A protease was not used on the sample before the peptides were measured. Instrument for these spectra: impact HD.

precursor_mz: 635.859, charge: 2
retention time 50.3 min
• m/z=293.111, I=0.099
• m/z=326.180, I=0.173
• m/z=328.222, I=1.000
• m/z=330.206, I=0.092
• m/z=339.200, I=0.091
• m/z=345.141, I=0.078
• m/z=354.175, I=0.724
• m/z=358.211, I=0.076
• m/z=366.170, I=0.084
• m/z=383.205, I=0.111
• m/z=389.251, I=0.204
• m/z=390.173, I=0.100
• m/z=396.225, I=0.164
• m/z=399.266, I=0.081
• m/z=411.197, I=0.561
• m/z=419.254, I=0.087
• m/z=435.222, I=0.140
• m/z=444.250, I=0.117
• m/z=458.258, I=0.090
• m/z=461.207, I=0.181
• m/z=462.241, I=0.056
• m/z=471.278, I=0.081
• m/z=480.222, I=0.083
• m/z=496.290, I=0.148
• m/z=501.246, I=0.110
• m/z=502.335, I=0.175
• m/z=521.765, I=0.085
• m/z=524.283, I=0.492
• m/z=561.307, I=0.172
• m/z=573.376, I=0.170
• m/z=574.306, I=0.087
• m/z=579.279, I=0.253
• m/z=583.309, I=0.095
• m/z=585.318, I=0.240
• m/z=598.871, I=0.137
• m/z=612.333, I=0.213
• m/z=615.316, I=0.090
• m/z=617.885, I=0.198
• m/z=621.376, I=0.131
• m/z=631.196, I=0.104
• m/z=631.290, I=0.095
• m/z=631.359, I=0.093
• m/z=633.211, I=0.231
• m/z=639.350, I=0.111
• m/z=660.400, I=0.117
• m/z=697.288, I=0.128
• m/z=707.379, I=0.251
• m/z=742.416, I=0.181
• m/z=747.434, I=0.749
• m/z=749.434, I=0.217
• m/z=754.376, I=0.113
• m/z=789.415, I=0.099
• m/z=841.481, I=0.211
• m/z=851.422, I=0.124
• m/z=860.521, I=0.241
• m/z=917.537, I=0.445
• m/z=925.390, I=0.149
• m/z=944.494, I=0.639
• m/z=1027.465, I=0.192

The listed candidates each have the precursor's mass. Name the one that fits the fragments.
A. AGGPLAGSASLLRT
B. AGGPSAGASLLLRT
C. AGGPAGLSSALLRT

C

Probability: 0.99
Fragment assignments:
326.180,a5
339.200,internal PAGL
354.175,b5
383.205,a6
389.251,y3
411.197,b6
496.290,a7
502.335,y4
524.283,b7
573.376,y5
660.400,y6
747.434,y7
860.521,y8
917.537,y9